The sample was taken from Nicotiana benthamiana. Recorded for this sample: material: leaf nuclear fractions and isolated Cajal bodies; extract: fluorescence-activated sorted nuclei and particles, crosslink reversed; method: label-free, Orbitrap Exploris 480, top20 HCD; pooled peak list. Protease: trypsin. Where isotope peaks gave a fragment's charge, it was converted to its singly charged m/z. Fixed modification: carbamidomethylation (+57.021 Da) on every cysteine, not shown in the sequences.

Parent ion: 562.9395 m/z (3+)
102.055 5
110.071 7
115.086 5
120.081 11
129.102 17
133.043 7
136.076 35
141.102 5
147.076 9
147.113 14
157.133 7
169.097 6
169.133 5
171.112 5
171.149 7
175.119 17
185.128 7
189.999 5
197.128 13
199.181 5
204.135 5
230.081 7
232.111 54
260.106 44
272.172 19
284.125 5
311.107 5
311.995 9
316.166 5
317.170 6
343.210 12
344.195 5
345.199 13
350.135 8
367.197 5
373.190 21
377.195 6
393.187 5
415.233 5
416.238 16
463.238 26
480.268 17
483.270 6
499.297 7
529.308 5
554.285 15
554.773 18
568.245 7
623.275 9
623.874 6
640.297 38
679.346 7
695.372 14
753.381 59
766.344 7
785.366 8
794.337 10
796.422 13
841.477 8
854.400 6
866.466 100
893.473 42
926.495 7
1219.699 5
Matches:
1) YM(ox)KEPEPTSQLYGK (0.99)
PTMs: oxidation on M2; Elemental formula: C75H115N17O25S; Theoretical neutral mass: 1685.7971 Da; Error: -0.2 ppm; Intensity explained: 25%; Bond coverage: 8 of 13; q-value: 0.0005; Residues whose order the peaks leave open: Y1-M2, K3-E4, P5-E6, S9-L11
Fragment annotation:
102.055 5 imm E
110.071 7 ?
115.086 5 ?
120.081 11 ?
129.102 17 y_1-H2O
133.043 7 ?
136.076 35 imm Y
141.102 5 ?
147.076 9 ?
147.113 14 y_1
157.133 7 ?
169.097 6 ?
169.133 5 ?
171.112 5 ?
171.149 7 ?
175.119 17 ?
185.128 7 ?
189.999 5 ?
197.128 13 ?
199.181 5 ?
204.135 5 y_2
230.081 7 ?
232.111 54 ?
260.106 44 ?
272.172 19 ?
284.125 5 ?
311.107 5 b_2
311.995 9 ?
316.166 5 ?
317.170 6 ?
343.210 12 ?
344.195 5 ?
345.199 13 ?
350.135 8 ?
367.197 5 y_3
373.190 21 ?
377.195 6 ?
393.187 5 ?
415.233 5 ?
416.238 16 ?
463.238 26 ?
480.268 17 ?
483.270 6 ?
499.297 7 ?
529.308 5 ?
554.285 15 ?
554.773 18 ?
568.245 7 b_4
623.275 9 ?
623.874 6 ?
640.297 38 internal-PEPTSQ
679.346 7 ?
695.372 14 y_6
753.381 59 ?
766.344 7 a_6
785.366 8 ?
794.337 10 b_6
796.422 13 y_7
841.477 8 ?
854.400 6 ?
866.466 100 ?
893.473 42 y_8
926.495 7 ?
1219.699 5 ?